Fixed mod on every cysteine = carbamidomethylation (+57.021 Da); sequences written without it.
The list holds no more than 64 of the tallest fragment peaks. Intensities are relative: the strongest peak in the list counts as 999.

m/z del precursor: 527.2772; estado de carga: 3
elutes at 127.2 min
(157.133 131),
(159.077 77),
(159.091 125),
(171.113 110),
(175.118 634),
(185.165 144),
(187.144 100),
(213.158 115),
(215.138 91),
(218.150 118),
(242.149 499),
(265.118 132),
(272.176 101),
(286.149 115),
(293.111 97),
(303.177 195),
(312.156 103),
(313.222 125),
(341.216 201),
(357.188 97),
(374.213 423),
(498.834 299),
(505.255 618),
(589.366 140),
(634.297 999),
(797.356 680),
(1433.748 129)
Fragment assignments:
634.30	y5
797.36	y6
175.12	y1
505.26	y4
242.15	b3
374.21	y3
341.22	b4
303.18	y2
185.17	int. LV-CO
265.12	int. YE-CO
1433.75	y12-H2O
313.22	a4
286.15	y2-NH3
213.16	int. LV
171.11	int. GL
187.14	int. TL-CO
293.11	int. YE
357.19	y3-NH3
215.14	int. TL
Possible sequences:
* AGLVIDTLYEMAQR	firm, 99%
Elemental formula: C69H114N18O22S
Precursor error: +1.4 ppm
Cleavages seen: 8 of 13
Protein: Bifunctional protein PutA (putA, Q5LP42)
Residues: 319-332

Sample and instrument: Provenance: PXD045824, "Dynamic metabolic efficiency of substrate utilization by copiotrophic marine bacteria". The study covers Alteromonas macleodii and Ruegeria pomeroyi DSS-3. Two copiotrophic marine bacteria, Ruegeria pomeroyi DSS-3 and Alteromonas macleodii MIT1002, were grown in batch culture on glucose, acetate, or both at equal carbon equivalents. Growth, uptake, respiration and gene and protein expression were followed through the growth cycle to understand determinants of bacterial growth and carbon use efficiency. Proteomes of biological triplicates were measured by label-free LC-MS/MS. Experimental condition: strain: DSS-3; material: cells; medium: acetate. The sample was digested using trypsin. Measured on Orbitrap Fusion.